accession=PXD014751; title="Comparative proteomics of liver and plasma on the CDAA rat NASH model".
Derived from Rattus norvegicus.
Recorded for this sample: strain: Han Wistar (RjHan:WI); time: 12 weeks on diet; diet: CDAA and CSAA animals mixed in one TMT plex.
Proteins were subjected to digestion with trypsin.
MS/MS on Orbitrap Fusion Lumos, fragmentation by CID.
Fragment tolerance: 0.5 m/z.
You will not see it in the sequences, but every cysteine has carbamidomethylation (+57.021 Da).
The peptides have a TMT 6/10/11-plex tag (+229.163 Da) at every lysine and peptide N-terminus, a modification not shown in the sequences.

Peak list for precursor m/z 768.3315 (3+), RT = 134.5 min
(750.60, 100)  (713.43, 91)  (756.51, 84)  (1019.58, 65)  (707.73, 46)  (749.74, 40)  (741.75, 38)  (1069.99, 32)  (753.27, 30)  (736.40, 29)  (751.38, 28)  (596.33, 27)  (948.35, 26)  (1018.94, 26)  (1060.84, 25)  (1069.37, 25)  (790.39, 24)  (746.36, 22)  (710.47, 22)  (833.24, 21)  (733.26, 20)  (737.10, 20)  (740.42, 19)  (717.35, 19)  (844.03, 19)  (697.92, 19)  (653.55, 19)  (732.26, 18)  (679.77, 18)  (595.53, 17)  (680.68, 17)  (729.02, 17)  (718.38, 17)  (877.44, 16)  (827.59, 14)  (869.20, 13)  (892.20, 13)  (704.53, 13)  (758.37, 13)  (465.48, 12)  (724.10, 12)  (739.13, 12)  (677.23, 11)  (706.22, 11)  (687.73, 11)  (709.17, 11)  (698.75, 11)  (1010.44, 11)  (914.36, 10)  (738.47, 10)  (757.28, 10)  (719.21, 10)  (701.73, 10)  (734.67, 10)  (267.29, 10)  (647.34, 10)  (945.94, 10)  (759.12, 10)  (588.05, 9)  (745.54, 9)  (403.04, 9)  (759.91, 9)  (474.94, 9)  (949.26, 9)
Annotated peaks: y2 at 267.29 | y6 at 740.42 | y7 at 869.20 | b4 at 677.23 | b5 at 790.39 | b6 at 877.44 | b7 at 948.35 | b10(2+) at 653.55 | b16(2+) at 1018.94 | b17(2+) at 1069.37 | b7+i at 949.26
Peptide: QGM(ox)DLSANQDEETDQETF - 90%
Modifications: oxidation on M3
Precursor mass error: -0.8 ppm
Explained intensity: 14%
From protein: Fascin (Fscn1, P85845)
Neutral mass: 2301.973 Da
Residues the ladder does not order: Q1-D4, N8-D10, T13-E16